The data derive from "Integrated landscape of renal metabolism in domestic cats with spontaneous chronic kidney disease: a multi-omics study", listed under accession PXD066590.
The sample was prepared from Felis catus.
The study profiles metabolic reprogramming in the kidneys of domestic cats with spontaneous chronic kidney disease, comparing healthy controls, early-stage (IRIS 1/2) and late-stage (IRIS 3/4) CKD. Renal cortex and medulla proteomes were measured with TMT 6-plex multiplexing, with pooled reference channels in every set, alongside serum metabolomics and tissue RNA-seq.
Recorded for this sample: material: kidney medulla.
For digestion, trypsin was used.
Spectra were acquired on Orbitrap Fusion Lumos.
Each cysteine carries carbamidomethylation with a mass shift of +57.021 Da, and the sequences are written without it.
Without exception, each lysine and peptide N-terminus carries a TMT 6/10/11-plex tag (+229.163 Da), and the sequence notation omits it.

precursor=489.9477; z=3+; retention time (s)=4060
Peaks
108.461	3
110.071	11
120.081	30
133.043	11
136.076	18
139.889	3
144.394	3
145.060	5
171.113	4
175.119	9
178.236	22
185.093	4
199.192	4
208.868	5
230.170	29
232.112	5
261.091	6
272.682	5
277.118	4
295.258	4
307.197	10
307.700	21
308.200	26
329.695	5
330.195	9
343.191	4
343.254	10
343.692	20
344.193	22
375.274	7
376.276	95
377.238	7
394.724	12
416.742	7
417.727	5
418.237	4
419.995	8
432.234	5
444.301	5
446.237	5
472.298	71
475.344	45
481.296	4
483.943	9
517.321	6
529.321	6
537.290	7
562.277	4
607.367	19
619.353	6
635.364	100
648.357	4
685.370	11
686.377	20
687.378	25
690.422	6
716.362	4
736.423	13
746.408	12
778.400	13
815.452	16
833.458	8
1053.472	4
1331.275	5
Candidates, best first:
- LEYPTCVK, probability 99%
Mods: only the fixed ones; Theoretical neutral mass: 1466.8209 Da; Explained intensity: 50%; Neutral mass: 1466.821 Da
Labelled peaks: y1 at 376.276; y2 at 475.344; y4 at 736.423; b1 at 343.254; b2 at 472.298; b3 at 635.364; b5 at 833.458; b5-H2O at 815.452; a2 at 444.301; a3 at 607.367; precursor-H2O 3+ at 483.943; imm C(cam) at 133.043; imm Y at 136.076; intact tag at 230.170